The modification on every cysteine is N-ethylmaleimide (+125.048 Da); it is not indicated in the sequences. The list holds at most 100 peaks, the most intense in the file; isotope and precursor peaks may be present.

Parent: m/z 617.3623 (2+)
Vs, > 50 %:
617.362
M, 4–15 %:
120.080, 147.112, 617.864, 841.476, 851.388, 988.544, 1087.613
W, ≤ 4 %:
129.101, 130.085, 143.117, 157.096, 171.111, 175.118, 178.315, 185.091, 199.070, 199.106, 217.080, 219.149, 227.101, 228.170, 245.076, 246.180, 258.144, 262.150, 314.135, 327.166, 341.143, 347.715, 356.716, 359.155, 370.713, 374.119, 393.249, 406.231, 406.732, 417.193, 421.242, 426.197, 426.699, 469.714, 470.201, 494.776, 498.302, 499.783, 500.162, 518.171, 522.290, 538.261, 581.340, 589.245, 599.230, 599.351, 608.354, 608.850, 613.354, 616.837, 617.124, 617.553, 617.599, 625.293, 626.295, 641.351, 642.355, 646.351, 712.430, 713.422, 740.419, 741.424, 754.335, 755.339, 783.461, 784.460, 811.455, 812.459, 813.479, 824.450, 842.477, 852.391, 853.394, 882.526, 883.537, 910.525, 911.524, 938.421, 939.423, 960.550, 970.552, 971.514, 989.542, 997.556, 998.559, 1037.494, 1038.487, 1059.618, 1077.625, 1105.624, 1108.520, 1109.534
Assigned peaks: 147.112 y1 +K, 246.180 y2 +V, 393.249 y3 +F, 522.290 y4 +E, 1077.625 y9, 498.302 b4, 599.351 b5 +T, 712.430 b6 +L, 841.476 b7 +E, 421.242 b7++, 988.544 b8 +F, 494.776 b8++, 1087.613 b9 +V, 129.101 y1-H2O, 130.085 y1-NH3, 228.170 y2-H2O, 581.340 b5-H2O, 347.715 b6-H2O++, 824.450 b7-NH3, 971.514 b8-NH3, 813.479 a7, 960.550 a8, 1059.618 a9, 608.354 prec-H2O++, 608.850 prec-NH3++, 617.362 prec++, 120.080 imm F, 617.864 prec++ 13C, 842.477 b7 13C, 989.542 b8 13C
Potential peptides:
- RELVTLEFVK [0.99]
PTMs: none
Molecular formula: C57H96N14O16
Calculated mass: 1232.7129 Da
Share of listed intensity explained: 74%
Neutral mass: 1232.710 Da

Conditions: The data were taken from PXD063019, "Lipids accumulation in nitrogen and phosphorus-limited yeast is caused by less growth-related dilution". Species listed for the study: Yarrowia lipolytica and Rhodotorula toruloides. The digesting enzyme was trypsin. Fragmentation was done with HCD.